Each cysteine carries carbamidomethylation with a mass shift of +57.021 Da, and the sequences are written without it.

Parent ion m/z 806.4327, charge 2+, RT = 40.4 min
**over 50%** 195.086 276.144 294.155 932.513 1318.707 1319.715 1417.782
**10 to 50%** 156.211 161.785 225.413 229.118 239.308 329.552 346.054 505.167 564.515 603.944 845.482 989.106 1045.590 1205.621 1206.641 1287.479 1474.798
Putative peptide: HGVLCISPLLEAFR, probability 99%
PTMs: only the fixed ones
Theoretical neutral mass: 1610.8603 Da
Mass error: -5.9 ppm
Share of listed intensity explained: 66%
Observed mass: 1610.851 Da
Explained peaks: y7 at 845.48; y8 at 932.51; y9 at 1045.59; y10 at 1205.62; y11 at 1318.71; y12 at 1417.78; y13 at 1474.80; b2 at 195.09; b3 at 294.16; b3-H2O at 276.14; y11 M+1 at 1319.72

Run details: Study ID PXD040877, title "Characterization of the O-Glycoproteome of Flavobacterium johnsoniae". Sample organism: Flavobacterium johnsoniae UW101. The sample: strain: UW101; material: soluble fraction; extract: SDS-PAGE gel bands, trypsin digest. Protein cleavage by trypsin. Acquisition was done on Orbitrap Fusion Lumos.